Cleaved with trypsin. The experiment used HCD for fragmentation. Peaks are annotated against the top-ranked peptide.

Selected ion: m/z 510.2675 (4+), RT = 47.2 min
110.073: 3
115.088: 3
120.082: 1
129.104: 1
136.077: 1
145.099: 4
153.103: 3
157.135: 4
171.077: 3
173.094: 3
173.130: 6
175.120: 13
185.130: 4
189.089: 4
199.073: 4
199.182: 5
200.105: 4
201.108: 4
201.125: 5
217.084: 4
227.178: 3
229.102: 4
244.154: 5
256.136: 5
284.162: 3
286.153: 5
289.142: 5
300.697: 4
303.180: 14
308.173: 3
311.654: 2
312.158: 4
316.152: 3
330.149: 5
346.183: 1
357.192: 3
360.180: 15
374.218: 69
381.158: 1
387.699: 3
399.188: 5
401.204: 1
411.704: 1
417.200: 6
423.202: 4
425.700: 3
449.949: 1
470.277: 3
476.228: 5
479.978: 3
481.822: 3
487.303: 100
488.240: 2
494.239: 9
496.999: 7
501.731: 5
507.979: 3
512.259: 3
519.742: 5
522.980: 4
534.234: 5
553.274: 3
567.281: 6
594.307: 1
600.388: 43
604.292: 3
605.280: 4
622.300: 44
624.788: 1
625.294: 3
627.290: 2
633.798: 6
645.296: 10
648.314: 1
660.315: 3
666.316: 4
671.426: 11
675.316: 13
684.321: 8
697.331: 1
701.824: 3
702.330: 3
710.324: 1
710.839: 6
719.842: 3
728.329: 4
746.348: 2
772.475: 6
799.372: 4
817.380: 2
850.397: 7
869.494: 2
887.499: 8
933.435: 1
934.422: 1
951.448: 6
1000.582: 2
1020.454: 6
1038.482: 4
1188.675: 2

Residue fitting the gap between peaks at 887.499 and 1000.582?
The gap is 113.083, which matches leucine or isoleucine (L/I), residue mass 113.084.

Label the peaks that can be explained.
110.073 -> imm H; 145.099 -> internal TA-28; 153.103 -> b2-18; 157.135 -> internal AI-28; 171.077 -> internal TS-18; 173.094 -> internal TA; 173.130 -> internal SL-28; 175.120 -> y1; 185.130 -> internal AI; 189.089 -> internal TS; 199.073 -> internal DT-18; 199.182 -> internal IL-28; 200.105 -> internal AQ; 201.108 -> internal PM-28; 201.125 -> internal SL; 217.084 -> internal DT; 227.178 -> internal IL; 229.102 -> internal PM; 244.154 -> y4^2+; 286.153 -> y2-17; 300.697 -> y5^2+; 303.180 -> y2; 308.173 -> b3; 311.654 -> b6^2+; 316.152 -> internal SLD; 330.149 -> internal PMT; 357.192 -> y3-17; 360.180 -> b7^2+; 374.218 -> y3; 381.158 -> internal GHDA; 401.204 -> internal LDTA; 417.200 -> internal TSLD; 423.202 -> b4; 425.700 -> b8^2+; 470.277 -> y4-17; 476.228 -> b9^2+; 487.303 -> y4; 494.239 -> b5; 519.742 -> b10^2+; 567.281 -> b11-18^2+; 594.307 -> a6; 600.388 -> y5; 604.292 -> b6-18; 622.300 -> b6; 624.788 -> b12-18^2+; 633.798 -> b12^2+; 645.296 -> internal PMTSLD; 671.426 -> y6; 675.316 -> b13-18^2+; 684.321 -> b13^2+; 702.330 -> b7-17; 710.839 -> b14-18^2+; 719.842 -> b14^2+; 772.475 -> y7; 850.397 -> b8; 869.494 -> y8-18; 887.499 -> y8; 933.435 -> b9-18; 934.422 -> b9-17; 951.448 -> b9; 1000.582 -> y9; 1038.482 -> b10; 1188.675 -> y11

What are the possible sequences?
LGHDAQPMTSLDTAILAQR
Probability: 0.99

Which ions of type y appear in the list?
y1, y2, y3, y4, y5, y6, y7, y8, y9 and y11.

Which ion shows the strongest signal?
The peak at m/z 487.303 is assigned to y4, which represents the last 4 residues (LAQR), charge 1+.